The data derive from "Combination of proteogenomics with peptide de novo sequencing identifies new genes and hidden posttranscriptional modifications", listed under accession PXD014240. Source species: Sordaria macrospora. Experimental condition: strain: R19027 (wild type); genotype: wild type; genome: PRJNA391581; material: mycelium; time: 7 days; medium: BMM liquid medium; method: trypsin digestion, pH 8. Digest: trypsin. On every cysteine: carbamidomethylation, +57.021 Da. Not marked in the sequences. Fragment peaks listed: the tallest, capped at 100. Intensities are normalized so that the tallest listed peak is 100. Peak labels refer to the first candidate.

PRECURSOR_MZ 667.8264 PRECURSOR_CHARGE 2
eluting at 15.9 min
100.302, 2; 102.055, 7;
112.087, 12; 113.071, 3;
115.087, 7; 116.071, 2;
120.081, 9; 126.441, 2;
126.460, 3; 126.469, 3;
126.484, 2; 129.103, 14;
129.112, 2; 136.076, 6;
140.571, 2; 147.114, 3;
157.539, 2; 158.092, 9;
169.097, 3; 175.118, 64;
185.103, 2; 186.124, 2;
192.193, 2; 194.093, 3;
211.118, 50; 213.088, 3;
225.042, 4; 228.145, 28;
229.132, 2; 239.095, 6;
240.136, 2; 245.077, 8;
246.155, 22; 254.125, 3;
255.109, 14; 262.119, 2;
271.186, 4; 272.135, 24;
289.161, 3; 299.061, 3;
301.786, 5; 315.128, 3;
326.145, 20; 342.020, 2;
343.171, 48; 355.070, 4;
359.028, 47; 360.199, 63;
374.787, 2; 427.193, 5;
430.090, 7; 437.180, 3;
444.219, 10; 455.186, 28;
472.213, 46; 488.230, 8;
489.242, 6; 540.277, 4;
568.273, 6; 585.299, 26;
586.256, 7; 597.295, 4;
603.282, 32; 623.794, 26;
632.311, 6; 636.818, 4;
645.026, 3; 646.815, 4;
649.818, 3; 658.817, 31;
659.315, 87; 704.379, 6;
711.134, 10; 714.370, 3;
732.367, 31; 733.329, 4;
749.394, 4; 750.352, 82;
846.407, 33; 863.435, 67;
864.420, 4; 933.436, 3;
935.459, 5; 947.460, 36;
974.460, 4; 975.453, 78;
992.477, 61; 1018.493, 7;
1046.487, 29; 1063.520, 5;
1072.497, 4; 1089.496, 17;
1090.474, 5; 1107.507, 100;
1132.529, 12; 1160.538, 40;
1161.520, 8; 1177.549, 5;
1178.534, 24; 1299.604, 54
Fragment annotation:
175.118	y1
289.161	y2
360.199	y3
489.242	y4
603.282	y5
750.352	y6
863.435	y7
992.477	y8
1107.507	y9
632.311	y10²⁺
228.145	b2
343.171	b3
472.213	b4
585.299	b5
732.367	b6
846.407	b7
975.453	b8
488.230	b8²⁺
1046.487	b9
1160.538	b10
158.092	y1-NH3
272.135	y2-NH3
586.256	y5-NH3
733.329	y6-NH3
974.460	y8-H2O
1089.496	y9-H2O
1090.474	y9-NH3
623.794	y10-NH3²⁺
211.118	b2-NH3
326.145	b3-NH3
455.186	b4-NH3
568.273	b5-NH3
444.219	a4
947.460	a8
1018.493	a9
1132.529	a10
658.817	precursor-H2O²⁺
659.315	precursor-NH3²⁺
245.077	DE internal
262.119	FN internal
315.128	NEA internal
102.055	imm(E)
112.087	imm(R-NH3)
120.081	imm(F)
129.112	imm(R)
ID: ARDEIFNEANR
P(correct): 0.99
Also possible: none
Mods: none | Molecular formula: C55H87N19O20 | Calculated monoisotopic mass: 1333.6375 Da | Explained intensity: 78% | Bond coverage: 10 of 10 | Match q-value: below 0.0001 | Order not fixed by the main ion series: none